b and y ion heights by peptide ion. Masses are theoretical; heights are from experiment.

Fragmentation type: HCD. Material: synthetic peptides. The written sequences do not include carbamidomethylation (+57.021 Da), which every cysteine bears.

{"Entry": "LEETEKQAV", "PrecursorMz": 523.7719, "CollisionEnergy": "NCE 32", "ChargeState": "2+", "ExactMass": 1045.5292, "moz": [118.086,189.123,243.134,317.182,372.177,429.714,445.277,465.232,473.224,574.320,602.267,675.367,730.362,804.410,858.420,929.457,933.452], "int": [2500,1801,10000,600,1200,200,2100,300,300,1500,500,2900,700,5801,1700,1300,2300], "annotation": ["y1","y2","b2","y3","b3","b7++","y4","b8++","b4","y5","b5","y6","b6","y7","b7","b8","y8"]}

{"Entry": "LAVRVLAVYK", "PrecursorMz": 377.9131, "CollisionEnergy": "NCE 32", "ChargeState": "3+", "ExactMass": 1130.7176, "moz": [147.113,185.128,220.653,270.187,284.197,310.176,409.245,424.771,440.298,474.305,480.282,509.824,539.366,593.366,652.450,692.434,723.488,822.556], "int": [10000,1740,435,326,544,9893,1305,326,1305,3044,1414,6411,6631,870,326,544,978,217], "annotation": ["y1","b2","b4++","b5++","b3","y2","y3","y7++","b4","y8++","y4","y9++","b5","y5","b6","y6","b7","b8"]}

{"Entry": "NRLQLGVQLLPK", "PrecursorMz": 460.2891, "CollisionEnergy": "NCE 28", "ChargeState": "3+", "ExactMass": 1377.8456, "moz": [147.113,244.166,256.651,271.151,299.700,313.193,341.703,349.234,357.250,377.745,384.235,391.238,434.287,455.267,470.334,511.809,512.294,598.392,625.378,632.909,682.399,697.461,754.482,781.468,867.566,909.526,1022.611], "int": [700,7500,2300,900,600,600,1200,500,1801,300,2100,1000,300,600,2400,700,10000,6099,1899,100,6802,2300,5498,1700,1300,900,500], "annotation": ["y1","y2","b4++","b2","y5++","b5++","b6++","y6++","y3","y7++","b3","b7++","y8++","b8++","y4","b9++","b4","y5","b5","y11++","b6","y6","y7","b7","y8","b8","b9"]}

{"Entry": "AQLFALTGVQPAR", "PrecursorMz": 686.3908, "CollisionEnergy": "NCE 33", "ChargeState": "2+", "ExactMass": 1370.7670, "moz": [175.119,200.103,313.187,343.209,460.255,471.267,531.293,570.336,627.357,644.377,728.405,841.489,912.526,1059.595,1172.679], "int": [800,10000,3899,2400,500,1300,600,800,4299,200,5498,3899,4700,3999,2300], "annotation": ["y1","b2","b3","y3","b4","y4","b5","y5","y6","b6","y7","y8","y9","y10","y11"]}

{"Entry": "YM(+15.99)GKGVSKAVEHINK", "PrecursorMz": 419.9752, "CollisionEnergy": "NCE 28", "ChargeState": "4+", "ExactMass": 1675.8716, "moz": [147.113,256.153,261.156,311.106,342.529,370.208,374.240,394.559,405.727,434.223,435.220,437.258,456.265,469.775,472.915,505.277,510.929,511.299,513.291,591.336,640.341,652.327,683.894,739.410,810.447], "int": [2162,1351,2433,1351,1621,1081,2433,811,2974,540,1351,270,10000,1081,270,9731,811,1621,2974,4866,1892,1892,270,1081,1621], "annotation": ["y1","y4++","y2","b2","y9+++","y6++","y3","y11+++","y7++","b8++","b12+++","y12+++","y13+++","y8++","b13+++","y14+++","b14+++","y4","y9++","y11++","y5","b12++","y13++","y6","y7"]}

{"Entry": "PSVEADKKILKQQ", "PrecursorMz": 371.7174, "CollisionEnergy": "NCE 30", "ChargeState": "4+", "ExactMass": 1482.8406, "moz": [147.076,185.092,275.135,284.160,403.230,413.203,428.232,443.298,446.598,500.811,516.314,536.330,599.267,600.851,629.398,650.385,757.493], "int": [5200,6499,3601,4199,6401,7598,1801,3301,1500,1899,5601,4199,2700,10000,2200,1400,2800], "annotation": ["y1","b2","y2","b3","y3","b4","b8++","y7++","b12+++","y8++","y4","y9++","b6","y10++","y5","y11++","y6"]}

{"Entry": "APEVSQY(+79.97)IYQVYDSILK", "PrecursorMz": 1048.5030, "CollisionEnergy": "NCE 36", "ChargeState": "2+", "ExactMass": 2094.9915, "moz": [147.113,169.097,260.197,298.140,373.281,397.208,460.313,484.240,575.340,612.299,738.403,837.472,855.328,965.530,968.412,1128.594,1131.476,1241.678,1259.534,1484.707,1699.798], "int": [2600,4900,3701,10000,900,2300,3401,500,1899,400,4199,2500,1801,1600,2300,2800,500,1300,900,900,500], "annotation": ["y1","b2","y2","b3","y3","b4","y4","b5","y5","b6","y6","y7","b7","y8","b8","y9","b9","y10","b10","y11","y13"]}

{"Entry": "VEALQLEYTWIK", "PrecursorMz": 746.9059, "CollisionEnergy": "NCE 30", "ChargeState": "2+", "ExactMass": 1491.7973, "moz": [147.113,229.118,260.197,300.155,413.239,446.276,540.790,541.298,547.324,597.332,654.382,710.387,783.425,839.430,952.514,1080.572,1193.656,1264.694,1393.736], "int": [1899,10000,1200,10000,1200,1899,300,700,1801,200,300,2500,200,3701,5801,4500,2000,3201,500], "annotation": ["y1","b2","y2","b3","b4","y3","y8++","b5","y4","y9++","b6","y5","b7","y6","y7","y8","y9","y10","y11"]}

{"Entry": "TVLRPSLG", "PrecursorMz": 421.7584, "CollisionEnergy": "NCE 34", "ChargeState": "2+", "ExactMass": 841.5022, "moz": [189.123,201.123,321.700,373.208,470.309,529.309,567.361,642.393,654.393,741.462], "int": [200,1200,100,900,300,900,300,10000,1100,800], "annotation": ["y2","b2","y6++","y4","b4","y5","b5","y6","b6","y7"]}

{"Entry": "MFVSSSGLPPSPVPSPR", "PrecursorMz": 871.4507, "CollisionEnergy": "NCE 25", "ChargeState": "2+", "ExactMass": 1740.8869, "moz": [272.172,279.116,378.185,456.257,465.217,467.261,652.378,696.302,809.386,836.462,933.515,1046.599,1103.621,1190.653,1277.685,1286.645,1364.717,1463.785], "int": [200,900,400,1100,200,900,500,400,1400,400,10000,400,600,600,300,200,700,200], "annotation": ["y2","b2","b3","y4","b4","y9++","y6","b7","b8","y8","y9","y10","y11","y12","y13","b13","y14","y15"]}

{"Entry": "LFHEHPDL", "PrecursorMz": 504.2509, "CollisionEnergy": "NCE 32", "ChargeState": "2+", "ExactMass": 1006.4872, "moz": [132.102,247.129,261.160,344.182,374.175,398.219,438.704,447.709,481.241,527.261,610.283,664.320,747.342,876.400,894.410], "int": [600,1801,700,10000,6802,2900,3501,4700,2400,2900,1899,3101,6401,300,2400], "annotation": ["y1","y2","b2","y3","y6++","b3","b7++","y7++","y4","b4","y5","b5","y6","b7","y7"]}

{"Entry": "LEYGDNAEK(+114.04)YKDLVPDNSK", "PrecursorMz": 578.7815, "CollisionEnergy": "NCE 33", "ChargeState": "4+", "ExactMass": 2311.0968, "moz": [147.113,234.145,243.134,280.637,330.172,348.188,406.197,463.215,560.267,578.246,589.806,636.310,659.336,710.875,770.849,772.420,775.396,810.915,867.936,887.447,892.368,925.452,953.961,1015.542,1178.605], "int": [300,400,2600,2000,200,1200,300,1000,10000,200,100,400,800,700,100,300,700,700,200,600,300,400,900,200,200], "annotation": ["y1","y2","b2","y5++","y6++","y3","b3","y4","y5","b5","y10++","y16+++","y6","y11++","b12++","y7","y12++","y13++","y14++","y8","b8","y15++","y16++","y9","y10"]}

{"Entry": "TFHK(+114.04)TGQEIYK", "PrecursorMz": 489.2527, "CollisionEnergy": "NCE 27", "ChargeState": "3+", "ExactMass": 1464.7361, "moz": [147.113,249.123,310.176,314.664,340.684,365.188,386.182,393.698,419.719,423.260,457.728,522.249,540.788,552.303,578.791,609.317,628.320,660.323,680.361,682.852,737.383,786.389,838.430,1043.490,1080.568,1156.575], "int": [2900,2400,4099,900,200,1300,2500,600,600,2000,1100,1700,1600,7300,1300,10000,500,400,1300,3401,4399,300,2900,500,500,300], "annotation": ["y1","b2","y2","b4++","y5++","b5++","b3","b6++","y7++","y3","b7++","b8++","y8++","y4","b9++","y9++","b4","b10++","y5","y10++","y6","b6","y7","b8","y8","b9"]}